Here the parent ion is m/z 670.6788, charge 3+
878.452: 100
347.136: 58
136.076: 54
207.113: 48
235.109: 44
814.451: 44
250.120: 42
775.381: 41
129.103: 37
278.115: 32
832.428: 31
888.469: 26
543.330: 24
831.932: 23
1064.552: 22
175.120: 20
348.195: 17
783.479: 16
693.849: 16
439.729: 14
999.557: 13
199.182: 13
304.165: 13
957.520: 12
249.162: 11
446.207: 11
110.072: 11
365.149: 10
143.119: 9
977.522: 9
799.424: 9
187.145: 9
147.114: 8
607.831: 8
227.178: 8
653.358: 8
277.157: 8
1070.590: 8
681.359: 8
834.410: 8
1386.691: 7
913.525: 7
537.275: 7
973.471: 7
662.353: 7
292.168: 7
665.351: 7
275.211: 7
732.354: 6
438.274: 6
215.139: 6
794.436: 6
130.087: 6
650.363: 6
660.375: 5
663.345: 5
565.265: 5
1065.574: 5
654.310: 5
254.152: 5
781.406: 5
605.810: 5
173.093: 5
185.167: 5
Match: AYLLYGDEKYLNEYKK
Match probability: 0.99
Close rivals: none
Modified residues: none
Molecular formula: C95H140N20O28
Bond coverage: 12 of 15
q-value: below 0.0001
Protein match: Methyl-accepting chemotaxis protein (SAMN02745219_01764, A0A1M6GK84)
Location: 67-82
Order not shown by the fragments: A1-Y2, E8-K9, N12-E13
Fragment annotation: 136.076 Y immonium, 207.113 a2+, 235.109 b2+, 775.381 y12++, 129.103 y1-H2O+, 832.428 y13++ 13C, 888.469 y14++, 831.932 y13++, 348.195 b3+, 693.849 y11++, 957.520 y7+, 147.114 y1+, 607.831 y9++, 681.359 b6+, 1386.691 y11+, 665.351 b11++, 275.211 y2+, 438.274 y3+, 794.436 y6+, 130.087 y1-NH3+, 663.345 b6-H2O+

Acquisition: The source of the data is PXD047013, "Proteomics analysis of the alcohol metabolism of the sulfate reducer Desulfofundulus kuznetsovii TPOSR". The sample was sourced from Desulfofundulus sp. TPOSR. Experimental condition: strain: TPOSR (DSM 110707); genome: GCF_011393055.1; material: cells; treatment: lactate (20 mM) as electron donor; time: mid-exponential phase. Digest: trypsin. For these measurements the instrument was Orbitrap Exploris 480 and fragmentation was done by HCD.